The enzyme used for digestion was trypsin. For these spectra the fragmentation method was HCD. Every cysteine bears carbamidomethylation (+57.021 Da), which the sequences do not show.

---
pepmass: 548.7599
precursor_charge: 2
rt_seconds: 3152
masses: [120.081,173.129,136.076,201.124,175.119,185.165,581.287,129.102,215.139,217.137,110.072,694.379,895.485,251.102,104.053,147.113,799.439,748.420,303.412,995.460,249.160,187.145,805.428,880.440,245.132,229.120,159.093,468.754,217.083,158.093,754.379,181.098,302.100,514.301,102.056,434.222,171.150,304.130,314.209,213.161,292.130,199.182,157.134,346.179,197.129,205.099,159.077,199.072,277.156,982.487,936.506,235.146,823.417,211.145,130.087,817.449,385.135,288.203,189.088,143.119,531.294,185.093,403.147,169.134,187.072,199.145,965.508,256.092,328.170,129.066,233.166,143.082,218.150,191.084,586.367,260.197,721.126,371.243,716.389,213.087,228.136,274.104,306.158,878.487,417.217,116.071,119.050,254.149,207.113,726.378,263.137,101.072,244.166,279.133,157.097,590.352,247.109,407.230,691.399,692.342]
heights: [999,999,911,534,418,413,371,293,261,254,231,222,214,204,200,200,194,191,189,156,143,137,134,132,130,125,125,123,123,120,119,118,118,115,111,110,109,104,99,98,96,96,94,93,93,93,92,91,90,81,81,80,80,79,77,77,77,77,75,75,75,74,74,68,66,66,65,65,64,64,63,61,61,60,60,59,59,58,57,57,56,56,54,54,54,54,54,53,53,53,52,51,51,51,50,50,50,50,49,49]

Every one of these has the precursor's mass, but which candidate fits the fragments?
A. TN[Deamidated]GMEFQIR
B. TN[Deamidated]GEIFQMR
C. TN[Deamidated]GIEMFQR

TN[Deamidated]GEIFQMR, choice B. b and y ion matches: 7 for A, 11 for B and 7 for C.

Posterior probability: 99%
Fragment annotation: 175.119 = y1 +R, 306.158 = y2 +M, 434.222 = y3 +Q, 581.287 = y4 +F, 694.379 = y5 +I, 823.417 = y6 +E, 880.440 = y7 +G, 995.460 = y8 +N[Deamidated], 217.083 = b2 +TN[Deamidated], 274.104 = b3 +G, 403.147 = b4 +E, 158.093 = y1-17, 199.072 = b2-18, 256.092 = b3-18, 385.135 = b4-18, 189.088 = a2, 302.100 = internal-N[Deamidated]GE, 101.072 = Imm-Q, 102.056 = Imm-E, 104.053 = Imm-M, 120.081 = Imm-F